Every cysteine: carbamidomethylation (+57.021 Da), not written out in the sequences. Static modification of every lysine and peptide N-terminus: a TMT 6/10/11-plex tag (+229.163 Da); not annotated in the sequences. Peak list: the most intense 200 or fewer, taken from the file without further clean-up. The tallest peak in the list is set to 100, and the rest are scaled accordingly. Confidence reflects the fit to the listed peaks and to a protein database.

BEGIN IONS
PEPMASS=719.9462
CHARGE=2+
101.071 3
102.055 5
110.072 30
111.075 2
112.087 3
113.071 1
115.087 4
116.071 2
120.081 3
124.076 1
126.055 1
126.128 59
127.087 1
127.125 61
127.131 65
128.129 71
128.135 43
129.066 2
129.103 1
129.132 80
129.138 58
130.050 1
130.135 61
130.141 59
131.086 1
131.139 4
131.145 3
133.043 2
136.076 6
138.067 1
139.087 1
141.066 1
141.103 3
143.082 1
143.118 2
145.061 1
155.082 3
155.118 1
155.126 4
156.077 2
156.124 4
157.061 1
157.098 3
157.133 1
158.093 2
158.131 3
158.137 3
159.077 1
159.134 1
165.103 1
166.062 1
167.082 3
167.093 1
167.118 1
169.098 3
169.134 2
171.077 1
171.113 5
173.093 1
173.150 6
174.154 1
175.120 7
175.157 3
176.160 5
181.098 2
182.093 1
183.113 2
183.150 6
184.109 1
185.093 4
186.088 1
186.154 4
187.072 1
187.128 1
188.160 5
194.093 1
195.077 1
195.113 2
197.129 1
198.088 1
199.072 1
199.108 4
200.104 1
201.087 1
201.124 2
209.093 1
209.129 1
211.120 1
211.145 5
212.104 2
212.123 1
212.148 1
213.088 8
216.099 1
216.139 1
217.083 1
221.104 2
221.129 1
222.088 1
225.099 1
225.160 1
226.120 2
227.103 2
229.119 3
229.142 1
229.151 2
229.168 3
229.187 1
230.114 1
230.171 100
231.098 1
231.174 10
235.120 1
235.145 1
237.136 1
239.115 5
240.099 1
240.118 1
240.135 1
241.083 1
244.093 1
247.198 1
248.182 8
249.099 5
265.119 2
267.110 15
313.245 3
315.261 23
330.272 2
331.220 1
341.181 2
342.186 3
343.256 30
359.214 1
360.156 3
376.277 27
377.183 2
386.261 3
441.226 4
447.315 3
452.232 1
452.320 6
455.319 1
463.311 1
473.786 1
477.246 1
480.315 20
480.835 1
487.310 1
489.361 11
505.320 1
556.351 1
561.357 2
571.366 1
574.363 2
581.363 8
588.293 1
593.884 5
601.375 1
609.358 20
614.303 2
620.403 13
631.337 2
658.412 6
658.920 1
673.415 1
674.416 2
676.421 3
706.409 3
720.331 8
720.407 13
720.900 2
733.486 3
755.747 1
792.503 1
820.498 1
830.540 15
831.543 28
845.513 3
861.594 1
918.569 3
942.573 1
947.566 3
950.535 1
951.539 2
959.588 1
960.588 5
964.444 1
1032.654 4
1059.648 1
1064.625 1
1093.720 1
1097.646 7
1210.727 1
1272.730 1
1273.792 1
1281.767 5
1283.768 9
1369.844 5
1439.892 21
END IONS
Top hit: IHEPIMLK
Reliability: 99%
Modifications: only the fixed ones | Chemical formula: C61[13C]8H117N13[15N]2O15S | Calculated monoisotopic mass: 1437.8783 Da | Precursor mass error: -0.3 ppm | Cleavages seen: 7 of 7 | Source protein: Eukaryotic translation initiation factor 3 subunit A (EIF3A, Q14152) | Residues: 46-53 | Stretches of unproven order: none
Fragment assignments: 230.171 [tag ion]; 129.132 [reporter ion]; 128.129 [reporter ion]; 127.131 [reporter ion]; 127.125 [reporter ion]; 130.135 [reporter ion]; 126.128 [reporter ion]; 130.141 [reporter ion]; 129.138 [reporter ion]; 128.135 [reporter ion]; 343.256 [b1]; 110.072 [immonium H]; 376.277 [y1]; 315.261 [a1]; 480.315 [b2]; 609.358 [b3]; 830.540 [y5]; 620.403 [y3]; 489.361 [y2]; 231.174 [tag ion isotope]; 581.363 [a3]; 452.320 [a2]; 102.055 [immonium E]; 131.139 [reporter ion]; 342.186 [int PIM]; 706.409 [b4]; 131.145 [reporter ion]; 733.486 [y4]; 111.075 [immonium H isotope]; 959.588 [y6]; 950.535 [b6]; 477.246 [int HEPI]

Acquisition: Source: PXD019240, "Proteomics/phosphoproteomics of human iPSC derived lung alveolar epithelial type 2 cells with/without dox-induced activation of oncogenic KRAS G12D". The sample derives from Homo sapiens. Conditions of this sample: strain: iPSC line with NKX2-1 GFP and SFTPC tdTomato reporters; material: iPSC-derived alveolar epithelial type 2 cells; genotype: doxycycline-inducible KRAS G12D in AAVS1; extract: whole proteome; tmt mix: doxycycline vs vehicle. Proteolysis was carried out with trypsin. Instrument | Q Exactive HF-X. Multiply charged fragments may be listed at their singly charged m/z, since the data were charge-deconvoluted.